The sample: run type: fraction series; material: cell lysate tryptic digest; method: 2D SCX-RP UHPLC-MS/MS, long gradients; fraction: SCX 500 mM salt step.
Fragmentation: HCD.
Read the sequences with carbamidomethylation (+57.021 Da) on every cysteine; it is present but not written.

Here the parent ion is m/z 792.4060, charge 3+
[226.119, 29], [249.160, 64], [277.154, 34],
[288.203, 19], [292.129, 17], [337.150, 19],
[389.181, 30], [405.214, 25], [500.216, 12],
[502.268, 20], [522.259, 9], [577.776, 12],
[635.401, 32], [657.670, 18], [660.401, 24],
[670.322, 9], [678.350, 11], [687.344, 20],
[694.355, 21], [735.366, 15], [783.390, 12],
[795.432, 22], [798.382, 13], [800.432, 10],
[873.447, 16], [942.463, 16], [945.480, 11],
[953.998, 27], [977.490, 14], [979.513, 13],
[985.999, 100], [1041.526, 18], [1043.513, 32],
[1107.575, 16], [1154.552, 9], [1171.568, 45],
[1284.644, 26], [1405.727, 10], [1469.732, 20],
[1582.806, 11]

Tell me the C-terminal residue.
It is arginine (R).

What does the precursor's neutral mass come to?
Take the m/z, subtract 1.00728, multiply what remains by 3, and you get 2374.196 Da.

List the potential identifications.
LYQPQYLNAIQTM[+15.9949]CPHILR, probability 99%

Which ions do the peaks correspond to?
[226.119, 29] [internal-QP], [249.160, 64] [a(2)], [277.154, 34] [b(2)],
[288.203, 19] [y(2)], [292.129, 17] [internal-YQ], [337.150, 19] [n/a],
[389.181, 30] [internal-YQP], [405.214, 25] [b(3)], [500.216, 12] [n/a],
[502.268, 20] [b(4)], [522.259, 9] [y(8)++], [577.776, 12] [y(9)-NH3++],
[635.401, 32] [y(5)], [657.670, 18] [y(16)+++], [660.401, 24] [n/a],
[670.322, 9] [n/a], [678.350, 11] [y(11)++], [687.344, 20] [internal-PQYLNA],
[694.355, 21] [n/a], [735.366, 15] [y(12)++], [783.390, 12] [y(13)-NH3++],
[795.432, 22] [y(6)], [798.382, 13] [n/a], [800.432, 10] [n/a],
[873.447, 16] [y(14)++], [942.463, 16] [y(7)], [945.480, 11] [n/a],
[953.998, 27] [y(16)-CH4SO++], [977.490, 14] [y(16)-NH3++], [979.513, 13] [y(8)-CH4SO],
[985.999, 100] [y(16)++], [1041.526, 18] [y(17)-NH3++], [1043.513, 32] [y(8)],
[1107.575, 16] [y(9)-CH4SO], [1154.552, 9] [y(9)-NH3], [1171.568, 45] [y(9)],
[1284.644, 26] [y(10)], [1405.727, 10] [y(12)-CH4SO], [1469.732, 20] [y(12)],
[1582.806, 11] [y(13)]